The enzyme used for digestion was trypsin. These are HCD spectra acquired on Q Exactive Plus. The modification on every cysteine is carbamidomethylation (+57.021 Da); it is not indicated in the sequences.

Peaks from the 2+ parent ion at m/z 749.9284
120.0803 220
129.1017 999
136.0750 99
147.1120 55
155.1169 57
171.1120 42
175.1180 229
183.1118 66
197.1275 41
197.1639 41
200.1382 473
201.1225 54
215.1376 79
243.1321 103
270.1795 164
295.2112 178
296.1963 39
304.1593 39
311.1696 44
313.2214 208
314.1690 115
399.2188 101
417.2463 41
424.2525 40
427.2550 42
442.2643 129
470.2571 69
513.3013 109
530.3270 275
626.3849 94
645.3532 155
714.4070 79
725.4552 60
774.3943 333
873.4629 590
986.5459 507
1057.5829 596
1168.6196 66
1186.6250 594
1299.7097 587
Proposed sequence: AKLEALVEDLIER - 99%
Precursor error: +1.3 ppm | Explained intensity: 75% | Bond coverage: 12 of 12 | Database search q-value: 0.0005
Identified fragments: 175.1180 is y1 | 183.1118 is b2-17 | 200.1382 is b2 | 215.1376 is LE-28 internal | 243.1321 is LE internal | 295.2112 is b3-18 | 296.1963 is b3-17 | 304.1593 is y2 | 313.2214 is b3 | 314.1690 is LEA internal | 417.2463 is y3 | 424.2525 is b4-18 | 427.2550 is LEAL internal | 442.2643 is b4 | 513.3013 is b5 | 530.3270 is y4 | 626.3849 is b6 | 645.3532 is y5 | 714.4070 is y12^2 | 725.4552 is b7 | 774.3943 is y6 | 873.4629 is y7 | 986.5459 is y8 | 1057.5829 is y9 | 1168.6196 is y10-18 | 1186.6250 is y10 | 1299.7097 is y11